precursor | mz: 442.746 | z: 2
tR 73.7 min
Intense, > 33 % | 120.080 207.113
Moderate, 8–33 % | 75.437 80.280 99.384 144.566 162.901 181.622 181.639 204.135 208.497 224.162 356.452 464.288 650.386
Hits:
  SFSVFLGK: 70%
Peaks accounted for: 204.135 = y(2), 464.288 = y(4), 650.386 = y(6), 207.113 = a(2), 120.080 = imm. F

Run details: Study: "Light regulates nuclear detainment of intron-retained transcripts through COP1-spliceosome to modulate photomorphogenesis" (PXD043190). Organism(s): Arabidopsis thaliana. Conditions of this sample: genotype: DCS2 overexpression (YFP tag); treatment: immunoprecipitation bait DCS2 (YFP tag). The digest was prepared with trypsin. Fragment spectra were generated by HCD and measured on Orbitrap Fusion.